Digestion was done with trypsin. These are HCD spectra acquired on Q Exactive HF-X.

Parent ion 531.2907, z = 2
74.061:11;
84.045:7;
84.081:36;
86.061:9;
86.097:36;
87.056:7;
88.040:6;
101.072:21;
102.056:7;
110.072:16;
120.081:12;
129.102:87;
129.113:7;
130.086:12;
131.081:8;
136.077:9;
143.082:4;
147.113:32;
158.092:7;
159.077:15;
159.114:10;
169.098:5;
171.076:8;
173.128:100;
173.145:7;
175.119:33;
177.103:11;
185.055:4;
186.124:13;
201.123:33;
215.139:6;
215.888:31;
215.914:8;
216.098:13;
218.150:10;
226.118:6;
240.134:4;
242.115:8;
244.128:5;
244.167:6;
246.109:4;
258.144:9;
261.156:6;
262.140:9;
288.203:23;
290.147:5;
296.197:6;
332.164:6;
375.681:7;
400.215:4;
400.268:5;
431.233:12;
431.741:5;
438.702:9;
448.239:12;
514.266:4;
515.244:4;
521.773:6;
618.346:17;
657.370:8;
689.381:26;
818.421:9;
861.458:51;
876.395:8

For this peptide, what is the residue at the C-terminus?
Lysine, symbol K.

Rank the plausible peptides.
1. TVGFQERPK (prob. 0.99)

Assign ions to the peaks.
a2 (173.128), y1-H2O (129.102), y7 (861.458), immonium K-NH3 (84.081), b2 (201.123), y1 (147.113), immonium Q (101.072), y1-NH3 (130.086), y7++ (431.233), immonium F (120.081), a1 (74.061), b3 (258.144), b7 (818.421), y5 (657.370), immonium E-H2O (84.045), immonium E (102.056), immonium R (129.113), y2 (244.167), y3 (400.268), b3-H2O (240.134)